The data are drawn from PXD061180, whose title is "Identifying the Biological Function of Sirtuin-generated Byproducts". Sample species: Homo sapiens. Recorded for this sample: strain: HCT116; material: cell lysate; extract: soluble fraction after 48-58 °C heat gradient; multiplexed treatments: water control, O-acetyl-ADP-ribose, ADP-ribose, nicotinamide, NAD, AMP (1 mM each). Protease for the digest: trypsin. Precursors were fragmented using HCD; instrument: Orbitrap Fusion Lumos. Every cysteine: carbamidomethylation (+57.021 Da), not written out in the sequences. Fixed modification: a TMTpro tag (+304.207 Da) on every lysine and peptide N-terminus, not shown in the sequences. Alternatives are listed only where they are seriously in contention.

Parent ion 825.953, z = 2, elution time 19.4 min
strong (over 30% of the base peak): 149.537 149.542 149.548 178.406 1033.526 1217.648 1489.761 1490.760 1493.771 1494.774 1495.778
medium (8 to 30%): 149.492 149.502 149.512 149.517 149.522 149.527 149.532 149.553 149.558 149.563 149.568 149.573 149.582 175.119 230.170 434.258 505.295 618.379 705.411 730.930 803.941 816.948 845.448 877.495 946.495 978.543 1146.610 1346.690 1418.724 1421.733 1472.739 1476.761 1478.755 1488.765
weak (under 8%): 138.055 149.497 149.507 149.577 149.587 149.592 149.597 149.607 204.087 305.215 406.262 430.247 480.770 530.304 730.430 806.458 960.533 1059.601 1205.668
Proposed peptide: EALSTATVQAAER
Confidence: firm, 99%
Alternatives: nothing close
Molecular formula: C63[13C]7H120N18[15N]2O25
Monoisotopic mass: 1649.8909 Da
Share of listed intensity explained: 22%
Bond coverage: 9 of 12
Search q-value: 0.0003
Source protein: Intermembrane lipid transfer protein VPS13C (VPS13C, Q709C8)
Location: 1727-1739
Protein's organism: Homo sapiens
Observed mass: 1649.891 Da
Order taken from the database: V8-Q9, A10-E12
Annotation:
* 175.119 = y1
* 305.215 = cleaved tag
* 406.262 = a1
* 434.258 = b1
* 505.295 = b2
* 618.379 = b3
* 705.411 = b4
* 806.458 = b5
* 816.948 = precursor-18(2+)
* 845.448 = y8
* 877.495 = b6
* 946.495 = y9
* 960.533 = b7-18
* 978.543 = b7
* 1033.526 = y10
* 1059.601 = b8-18
* 1146.610 = y11
* 1205.668 = b9
* 1217.648 = y12